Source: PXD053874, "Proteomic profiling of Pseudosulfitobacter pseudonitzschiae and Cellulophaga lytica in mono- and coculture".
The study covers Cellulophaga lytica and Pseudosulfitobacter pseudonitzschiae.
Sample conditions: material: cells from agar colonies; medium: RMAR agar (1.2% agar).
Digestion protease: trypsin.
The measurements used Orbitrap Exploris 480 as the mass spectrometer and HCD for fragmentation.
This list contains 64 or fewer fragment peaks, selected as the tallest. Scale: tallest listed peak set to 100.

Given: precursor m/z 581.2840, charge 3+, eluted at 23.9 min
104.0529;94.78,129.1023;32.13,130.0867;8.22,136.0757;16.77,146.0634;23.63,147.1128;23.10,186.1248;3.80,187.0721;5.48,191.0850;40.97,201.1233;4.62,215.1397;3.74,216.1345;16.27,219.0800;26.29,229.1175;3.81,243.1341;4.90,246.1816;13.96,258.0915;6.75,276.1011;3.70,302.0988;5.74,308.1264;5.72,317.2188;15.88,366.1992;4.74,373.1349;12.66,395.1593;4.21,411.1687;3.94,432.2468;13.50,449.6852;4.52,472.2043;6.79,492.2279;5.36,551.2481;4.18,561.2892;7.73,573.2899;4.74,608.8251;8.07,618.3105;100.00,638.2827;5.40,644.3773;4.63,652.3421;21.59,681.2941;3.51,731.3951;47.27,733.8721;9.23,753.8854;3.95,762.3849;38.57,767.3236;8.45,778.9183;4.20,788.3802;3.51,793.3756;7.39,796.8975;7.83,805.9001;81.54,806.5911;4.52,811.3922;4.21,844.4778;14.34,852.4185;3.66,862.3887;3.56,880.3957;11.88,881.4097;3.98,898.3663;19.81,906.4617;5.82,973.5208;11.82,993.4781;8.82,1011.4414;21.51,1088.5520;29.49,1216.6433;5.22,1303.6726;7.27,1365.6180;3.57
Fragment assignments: imm(M) 104.0529, y1-H2O 129.1023, y1-NH3 130.0867, imm(Y) 136.0757, y1 147.1128, int. GE 187.0721, a2 191.0850, int. EL-CO 215.1397, int. SK 216.1345, b2 219.0800, int. EL 243.1341, y2 246.1816, b3-H2O 258.0915, b3 276.1011, int. GED 302.0988, int. SGY 308.1264, y3 317.2188, y7++ 366.1992, int. GEDA 373.1349, int. SGYS 395.1593, y4 432.2468, b8++ 449.6852, y5 561.2892, y11++ 608.8251, y6 618.3105, y12++ 652.3421, y7 731.3951, y13++ 733.8721, y14++ 762.3849, y15-H2O++ 796.8975, y15++ 805.9001, y8 844.4778, b8 898.3663, y9 973.5208, b9 1011.4414, y10 1088.5520, y11 1216.6433, y12 1303.6726
Top hit: MSGYSKDELLGEDAVK
Probability: 99%
Modified residues: none | Chemical formula: C74H120N18O28S | Monoisotopic mass: 1740.8240 Da | Precursor error: +3.5 ppm | Matched intensity: 84% | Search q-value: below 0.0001 | Protein: histidine kinase (Celly_1239, F0RGN8) | Location: 341-356 | Measured neutral mass: 1740.830 Da | Order taken from the database: none